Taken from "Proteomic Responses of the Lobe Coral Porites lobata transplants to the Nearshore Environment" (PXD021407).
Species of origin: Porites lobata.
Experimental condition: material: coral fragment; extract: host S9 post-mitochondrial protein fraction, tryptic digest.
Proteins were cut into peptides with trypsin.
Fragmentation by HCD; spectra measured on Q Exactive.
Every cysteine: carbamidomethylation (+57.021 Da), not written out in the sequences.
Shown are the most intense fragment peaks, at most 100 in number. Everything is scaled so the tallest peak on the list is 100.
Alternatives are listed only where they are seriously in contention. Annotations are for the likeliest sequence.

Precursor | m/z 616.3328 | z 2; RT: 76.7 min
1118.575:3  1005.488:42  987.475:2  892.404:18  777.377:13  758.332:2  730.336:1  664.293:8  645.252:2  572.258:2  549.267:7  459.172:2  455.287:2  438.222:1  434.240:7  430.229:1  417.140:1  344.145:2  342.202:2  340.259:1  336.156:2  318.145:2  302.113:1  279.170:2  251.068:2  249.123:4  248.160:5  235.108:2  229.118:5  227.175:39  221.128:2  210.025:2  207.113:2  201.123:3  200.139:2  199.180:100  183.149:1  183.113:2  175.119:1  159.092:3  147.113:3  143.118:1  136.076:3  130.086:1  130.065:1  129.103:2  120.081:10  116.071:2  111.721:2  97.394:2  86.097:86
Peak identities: 147.113: y1, 248.160: y2, 434.240: y3, 549.267: y4, 664.293: y5, 777.377: y6, 892.404: y7, 1005.488: y8, 1118.575: y9, 227.175: b2, 340.259: b3, 455.287: b4, 129.103: y1-H2O, 130.086: y1-NH3, 987.475: y8-H2O, 199.180: a2, 201.123: int LD-CO, 229.118: int LD, 302.113: int DW, 342.202: int ILD, 344.145: int DID, 417.140: int DDW, 459.172: int DIDD, 86.097: L/I immonium, 159.092: W immonium
Putative peptide: LILDIDDWTK, 0.99
Modifications: none
Elemental formula: C57H90N12O18
Error: +1.2 ppm
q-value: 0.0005
From protein: Uncharacterized protein (PLOB_00033633, A0ABN8P0M1)
Protein positions: 840-849
Organism: Porites lobata
Precursor neutral mass: 1230.651 Da